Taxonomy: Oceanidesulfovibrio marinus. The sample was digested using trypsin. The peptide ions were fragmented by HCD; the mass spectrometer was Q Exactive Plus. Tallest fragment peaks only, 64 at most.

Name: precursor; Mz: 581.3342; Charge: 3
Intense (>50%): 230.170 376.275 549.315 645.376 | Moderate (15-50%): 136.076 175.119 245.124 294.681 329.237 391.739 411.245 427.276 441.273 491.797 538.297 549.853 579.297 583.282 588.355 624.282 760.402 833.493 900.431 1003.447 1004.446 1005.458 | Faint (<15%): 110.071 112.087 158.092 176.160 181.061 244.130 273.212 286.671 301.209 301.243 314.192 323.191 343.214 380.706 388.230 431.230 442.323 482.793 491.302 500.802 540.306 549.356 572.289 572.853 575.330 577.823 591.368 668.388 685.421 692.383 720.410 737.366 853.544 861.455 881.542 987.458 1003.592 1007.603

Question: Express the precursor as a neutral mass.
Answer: 1740.981 Da, the result of (m/z minus 1.00728) times 3.

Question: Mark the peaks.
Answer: 549.32 is b8++, 230.17 is cleaved tag, 645.38 is y4+, 376.28 is y1+, 391.74 is b5++, 294.68 is y3++, 441.27 is b6++, 588.36 is y3+, 491.80 is b7++, 760.40 is y5+, 491.30 is y2+, 575.33 is p-H2O+++, 861.46 is y6+, 286.67 is b3++, 112.09 is immonium R-NH3, 343.21 is b4++, 881.54 is b6+, 577.82 is b9++, 668.39 is b4-NH3+, 323.19 is y4++, 853.54 is a6+, 685.42 is b4+, 540.31 is b8-H2O++, 431.23 is y6++, 482.79 is b7-H2O++, 380.71 is y5++

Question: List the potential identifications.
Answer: (+229.16)-RGELPVTN(+0.98)GPDK(+229.16), probability 99%